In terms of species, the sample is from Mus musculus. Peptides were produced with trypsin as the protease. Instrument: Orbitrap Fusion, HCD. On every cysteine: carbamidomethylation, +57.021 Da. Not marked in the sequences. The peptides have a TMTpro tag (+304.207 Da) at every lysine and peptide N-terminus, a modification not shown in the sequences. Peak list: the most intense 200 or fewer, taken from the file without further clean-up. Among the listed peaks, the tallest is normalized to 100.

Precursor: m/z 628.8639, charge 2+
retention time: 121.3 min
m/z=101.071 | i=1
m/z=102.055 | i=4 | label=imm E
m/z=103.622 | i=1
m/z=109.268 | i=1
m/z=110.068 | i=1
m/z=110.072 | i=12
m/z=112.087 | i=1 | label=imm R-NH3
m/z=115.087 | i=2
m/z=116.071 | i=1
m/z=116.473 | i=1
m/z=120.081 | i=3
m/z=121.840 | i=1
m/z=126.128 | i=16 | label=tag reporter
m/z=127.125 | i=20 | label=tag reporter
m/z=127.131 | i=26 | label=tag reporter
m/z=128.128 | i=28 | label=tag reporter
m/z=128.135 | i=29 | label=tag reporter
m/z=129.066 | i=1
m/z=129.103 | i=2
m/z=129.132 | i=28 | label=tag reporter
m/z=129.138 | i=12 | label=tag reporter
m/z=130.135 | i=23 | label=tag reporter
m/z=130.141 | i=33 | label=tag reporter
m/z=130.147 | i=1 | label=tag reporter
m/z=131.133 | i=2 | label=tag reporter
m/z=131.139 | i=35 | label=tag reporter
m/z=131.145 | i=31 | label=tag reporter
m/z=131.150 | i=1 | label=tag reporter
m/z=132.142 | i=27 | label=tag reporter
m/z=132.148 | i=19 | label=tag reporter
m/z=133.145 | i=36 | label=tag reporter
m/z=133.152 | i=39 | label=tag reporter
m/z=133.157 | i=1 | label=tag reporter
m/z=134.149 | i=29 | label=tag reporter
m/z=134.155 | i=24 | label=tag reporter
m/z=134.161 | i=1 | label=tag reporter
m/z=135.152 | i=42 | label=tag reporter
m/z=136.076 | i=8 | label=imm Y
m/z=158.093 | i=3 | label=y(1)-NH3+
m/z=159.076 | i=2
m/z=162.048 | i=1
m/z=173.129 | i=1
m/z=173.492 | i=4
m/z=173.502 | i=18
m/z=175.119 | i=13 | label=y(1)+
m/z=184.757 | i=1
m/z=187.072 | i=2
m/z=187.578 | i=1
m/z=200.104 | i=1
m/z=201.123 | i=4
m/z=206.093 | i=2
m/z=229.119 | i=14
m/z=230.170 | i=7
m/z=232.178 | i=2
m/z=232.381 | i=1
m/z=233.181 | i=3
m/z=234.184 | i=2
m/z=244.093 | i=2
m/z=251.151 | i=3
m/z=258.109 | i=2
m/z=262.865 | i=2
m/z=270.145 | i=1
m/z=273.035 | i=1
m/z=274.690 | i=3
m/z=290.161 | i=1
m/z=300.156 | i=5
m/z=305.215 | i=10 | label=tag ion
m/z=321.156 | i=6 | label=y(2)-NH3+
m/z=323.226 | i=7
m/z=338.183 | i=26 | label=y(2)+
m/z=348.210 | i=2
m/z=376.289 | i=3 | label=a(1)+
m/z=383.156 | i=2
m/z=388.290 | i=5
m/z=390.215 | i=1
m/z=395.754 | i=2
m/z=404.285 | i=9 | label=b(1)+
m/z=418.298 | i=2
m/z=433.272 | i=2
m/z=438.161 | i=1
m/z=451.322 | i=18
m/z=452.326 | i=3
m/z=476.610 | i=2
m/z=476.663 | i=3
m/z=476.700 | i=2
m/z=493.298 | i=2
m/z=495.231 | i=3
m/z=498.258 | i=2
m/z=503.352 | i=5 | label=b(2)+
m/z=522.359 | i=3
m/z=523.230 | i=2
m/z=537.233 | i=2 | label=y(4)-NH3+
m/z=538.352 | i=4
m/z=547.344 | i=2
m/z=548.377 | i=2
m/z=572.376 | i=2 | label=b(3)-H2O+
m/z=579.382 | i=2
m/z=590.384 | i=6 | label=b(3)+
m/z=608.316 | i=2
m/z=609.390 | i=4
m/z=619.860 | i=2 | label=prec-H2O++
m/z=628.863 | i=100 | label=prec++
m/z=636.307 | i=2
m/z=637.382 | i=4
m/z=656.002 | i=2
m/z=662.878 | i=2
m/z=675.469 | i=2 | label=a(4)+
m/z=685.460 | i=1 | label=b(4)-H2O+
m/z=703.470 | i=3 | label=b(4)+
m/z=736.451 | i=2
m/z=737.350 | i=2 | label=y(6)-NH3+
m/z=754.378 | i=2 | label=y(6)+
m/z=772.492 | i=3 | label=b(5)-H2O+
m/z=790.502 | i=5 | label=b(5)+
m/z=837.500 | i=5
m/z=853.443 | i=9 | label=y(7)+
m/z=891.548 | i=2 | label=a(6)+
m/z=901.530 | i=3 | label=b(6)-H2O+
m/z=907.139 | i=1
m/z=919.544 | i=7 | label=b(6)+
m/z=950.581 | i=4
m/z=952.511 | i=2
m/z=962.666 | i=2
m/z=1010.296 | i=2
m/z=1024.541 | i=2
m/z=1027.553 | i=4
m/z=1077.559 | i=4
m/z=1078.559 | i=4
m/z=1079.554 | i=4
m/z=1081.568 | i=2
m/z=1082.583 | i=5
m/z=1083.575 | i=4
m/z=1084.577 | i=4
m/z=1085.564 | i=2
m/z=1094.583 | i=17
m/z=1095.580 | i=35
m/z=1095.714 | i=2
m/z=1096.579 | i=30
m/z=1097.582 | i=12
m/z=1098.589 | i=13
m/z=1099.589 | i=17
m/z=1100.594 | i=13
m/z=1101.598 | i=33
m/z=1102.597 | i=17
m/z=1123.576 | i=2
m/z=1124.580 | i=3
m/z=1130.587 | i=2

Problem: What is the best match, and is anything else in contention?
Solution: VVSLSEYR (near certain, 99%)

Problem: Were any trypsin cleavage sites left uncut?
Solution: It has none.

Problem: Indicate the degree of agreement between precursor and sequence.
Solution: The calculated m/z is 628.8621, so the error is +2.8 ppm.

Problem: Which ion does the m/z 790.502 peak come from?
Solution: The signal at m/z 790.502 corresponds to b(5)+, namely the first 5 residues (VVSLS), charge 1+.

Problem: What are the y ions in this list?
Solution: y1, y2, y6 and y7.